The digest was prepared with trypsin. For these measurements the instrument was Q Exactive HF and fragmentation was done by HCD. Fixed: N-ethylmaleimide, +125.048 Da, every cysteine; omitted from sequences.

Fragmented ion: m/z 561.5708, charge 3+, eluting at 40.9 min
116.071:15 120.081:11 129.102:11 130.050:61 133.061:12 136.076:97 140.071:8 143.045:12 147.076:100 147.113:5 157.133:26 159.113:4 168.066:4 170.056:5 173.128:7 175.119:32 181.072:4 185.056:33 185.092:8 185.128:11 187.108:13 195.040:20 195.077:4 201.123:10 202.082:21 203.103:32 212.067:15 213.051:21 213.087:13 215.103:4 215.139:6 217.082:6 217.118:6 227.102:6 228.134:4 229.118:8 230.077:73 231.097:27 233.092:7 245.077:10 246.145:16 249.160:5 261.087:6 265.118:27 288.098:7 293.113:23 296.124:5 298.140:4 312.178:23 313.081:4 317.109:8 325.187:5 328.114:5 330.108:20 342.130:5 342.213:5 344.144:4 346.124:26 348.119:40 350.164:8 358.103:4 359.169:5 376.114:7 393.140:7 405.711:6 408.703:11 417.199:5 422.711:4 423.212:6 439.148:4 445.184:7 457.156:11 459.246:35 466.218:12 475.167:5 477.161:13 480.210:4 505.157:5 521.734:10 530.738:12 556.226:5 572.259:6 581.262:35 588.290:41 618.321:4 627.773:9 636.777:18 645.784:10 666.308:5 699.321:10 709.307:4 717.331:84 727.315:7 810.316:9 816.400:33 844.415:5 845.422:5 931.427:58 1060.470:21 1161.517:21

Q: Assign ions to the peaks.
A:
| m/z | ion |
|---|---|
| 120.081 | imm(F) |
| 136.076 | imm(Y) |
| 175.119 | y_1 |
| 187.108 | int(DV-CO) |
| 201.123 | int(VE-CO) |
| 202.082 | a_2 |
| 203.103 | int(ET-CO) |
| 212.067 | b_2-H2O |
| 213.051 | b_2-NH3 |
| 213.087 | int(ET-H2O) |
| 215.103 | int(DV) |
| 217.082 | int(ED-CO) |
| 229.118 | int(VE) |
| 230.077 | b_2 |
| 231.097 | int(ET) |
| 245.077 | int(ED) |
| 265.118 | int(YE-CO) |
| 293.113 | int(YE) |
| 312.178 | y_2 |
| 328.114 | int(TED-H2O) |
| 344.144 | int(EDV) |
| 346.124 | int(TED) |
| 350.164 | y_5-H2O++ |
| 359.169 | y_5++ |
| 376.114 | b_3-NH3 |
| 393.140 | b_3 |
| 408.703 | y_6++ |
| 459.246 | y_3 |
| 466.218 | y_7++ |
| 475.167 | int(ETED) |
| 505.157 | b_4-NH3 |
| 521.734 | y_8-H2O++ |
| 530.738 | y_8++ |
| 572.259 | y_9-H2O++ |
| 581.262 | y_9++ |
| 588.290 | y_4 |
| 636.777 | y_10-H2O++ |
| 645.784 | y_10++ |
| 699.321 | y_5-H2O |
| 717.331 | y_5 |
| 727.315 | y_11++ |
| 816.400 | y_6 |
| 931.427 | y_7 |
| 1060.470 | y_8 |
| 1161.517 | y_9 |

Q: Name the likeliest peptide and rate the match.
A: DNYETEDVEEFHR
Reliability: 99%

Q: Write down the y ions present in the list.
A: y1, y2, y3, y4, y5, y6, y7, y8, y9, y10 and y11.